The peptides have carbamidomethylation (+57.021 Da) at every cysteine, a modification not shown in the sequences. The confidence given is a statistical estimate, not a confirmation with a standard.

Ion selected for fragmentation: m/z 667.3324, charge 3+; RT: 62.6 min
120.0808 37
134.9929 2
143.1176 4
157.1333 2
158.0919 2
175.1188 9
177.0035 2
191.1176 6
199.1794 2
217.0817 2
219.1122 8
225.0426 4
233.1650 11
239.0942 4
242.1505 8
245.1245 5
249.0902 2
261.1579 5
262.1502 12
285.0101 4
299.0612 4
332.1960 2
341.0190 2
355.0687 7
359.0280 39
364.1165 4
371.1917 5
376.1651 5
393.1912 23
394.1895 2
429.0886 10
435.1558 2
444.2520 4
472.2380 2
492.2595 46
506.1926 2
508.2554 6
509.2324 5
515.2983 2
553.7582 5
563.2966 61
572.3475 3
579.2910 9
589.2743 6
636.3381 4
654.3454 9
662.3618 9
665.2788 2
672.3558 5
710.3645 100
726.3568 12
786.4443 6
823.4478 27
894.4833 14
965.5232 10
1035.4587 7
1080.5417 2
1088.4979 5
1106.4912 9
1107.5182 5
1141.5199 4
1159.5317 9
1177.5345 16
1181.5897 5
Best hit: AGIETTVM[+15.9949]TDAAIFAVMSR (prob. 0.99)
Modifications: oxidation on M8 | Precursor error: -0.0 ppm | Matched intensity: 73% | Protein match: Translation initiation factor eIF2B subunit beta (EIF2B2, P49770) | Protein positions: 210-228 | Taxon: Homo sapiens | Neutral mass: 1998.975 Da | Residues whose order the peaks leave open: A1-I3, T6-V7
Assignments:
120.0808  F immonium
158.0919  y1-NH3
175.1188  y1
191.1176  internal-FA-CO
217.0817  internal-TD
219.1122  internal-FA
233.1650  internal-IF-CO
242.1505  b3
245.1245  y2-NH3
249.0902  internal-M[+15.9949]T
261.1579  internal-IF
262.1502  y2
332.1960  internal-AIF
364.1165  internal-M[+15.9949]TD
371.1917  b4
376.1651  y3-NH3
393.1912  y3
435.1558  internal-M[+15.9949]TDA
472.2380  b5
492.2595  y4
563.2966  y5
654.3454  b7-H2O
672.3558  b7
710.3645  y6
823.4478  y7
894.4833  y8
965.5232  y9
1035.4587  b10
1080.5417  y10
1088.4979  b11-H2O
1106.4912  b11
1159.5317  b12-H2O
1177.5345  b12
1181.5897  y11

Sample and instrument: This one is from Homo sapiens. Protein digestion was performed with trypsin. Ion dissociation was performed by HCD.